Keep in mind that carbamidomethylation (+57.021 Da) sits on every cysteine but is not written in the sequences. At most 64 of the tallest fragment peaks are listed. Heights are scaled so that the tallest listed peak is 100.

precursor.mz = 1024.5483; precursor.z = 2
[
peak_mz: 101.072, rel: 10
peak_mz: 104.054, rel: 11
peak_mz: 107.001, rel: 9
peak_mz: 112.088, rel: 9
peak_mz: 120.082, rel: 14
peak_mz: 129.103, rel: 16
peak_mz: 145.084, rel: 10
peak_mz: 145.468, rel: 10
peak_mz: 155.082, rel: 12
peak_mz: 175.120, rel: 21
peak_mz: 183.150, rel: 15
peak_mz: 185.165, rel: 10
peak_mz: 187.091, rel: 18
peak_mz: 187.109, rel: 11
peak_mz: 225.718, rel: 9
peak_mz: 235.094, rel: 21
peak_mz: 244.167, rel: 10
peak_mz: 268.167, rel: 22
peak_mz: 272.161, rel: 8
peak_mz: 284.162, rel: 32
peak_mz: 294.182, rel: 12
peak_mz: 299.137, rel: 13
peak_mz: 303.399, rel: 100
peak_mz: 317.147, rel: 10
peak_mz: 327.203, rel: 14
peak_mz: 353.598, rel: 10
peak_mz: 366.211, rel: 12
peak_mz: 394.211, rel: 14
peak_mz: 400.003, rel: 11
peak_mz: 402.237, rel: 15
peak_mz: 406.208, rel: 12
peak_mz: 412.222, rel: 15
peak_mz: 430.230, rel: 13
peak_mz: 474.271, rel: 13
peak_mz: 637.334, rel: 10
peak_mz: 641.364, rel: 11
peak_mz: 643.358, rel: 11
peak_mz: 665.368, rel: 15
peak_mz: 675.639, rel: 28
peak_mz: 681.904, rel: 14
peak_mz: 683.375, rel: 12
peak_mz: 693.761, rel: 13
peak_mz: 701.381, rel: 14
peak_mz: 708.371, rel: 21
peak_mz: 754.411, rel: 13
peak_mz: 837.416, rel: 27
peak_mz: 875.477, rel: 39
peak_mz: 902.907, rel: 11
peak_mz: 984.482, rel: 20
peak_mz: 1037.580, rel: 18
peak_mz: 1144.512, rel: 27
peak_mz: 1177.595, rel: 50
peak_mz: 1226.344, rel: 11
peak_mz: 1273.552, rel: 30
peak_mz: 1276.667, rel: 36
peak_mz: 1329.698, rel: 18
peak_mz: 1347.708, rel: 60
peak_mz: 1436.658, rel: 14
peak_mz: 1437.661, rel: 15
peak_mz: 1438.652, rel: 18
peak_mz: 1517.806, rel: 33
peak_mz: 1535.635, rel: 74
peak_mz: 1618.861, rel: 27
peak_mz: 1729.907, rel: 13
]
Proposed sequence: ASTGLTGLAVSTNPHHTLSAL, good, 90%
PTMs: none | Molecular formula: C88H146N26O30 | Calculated monoisotopic mass: 2047.0698 Da | Intensity explained: 31% | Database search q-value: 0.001 | Specificity: one end was not made by the enzyme | Residues whose order the peaks leave open: A1-G4, G7-L8, S11-N13, P14-H15, H16-L21
Annotation:
641.364  y6
875.477  y8
1177.595  y11
1276.667  y12
1347.708  y13
1517.806  y15
1618.861  y16
317.147  b4
430.230  b5
701.381  b8
272.161  y3-18
1329.698  y13-18
299.137  b4-18
412.222  b5-18
683.375  b8-18
754.411  b9-18
402.237  a5

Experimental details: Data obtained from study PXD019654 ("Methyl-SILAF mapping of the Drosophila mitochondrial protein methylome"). Source species: Drosophila melanogaster. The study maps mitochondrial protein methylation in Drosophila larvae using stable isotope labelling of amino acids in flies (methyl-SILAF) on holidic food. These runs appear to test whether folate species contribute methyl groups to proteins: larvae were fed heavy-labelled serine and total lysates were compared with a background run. The sample was digested using trypsin. For these spectra the fragmentation method was HCD.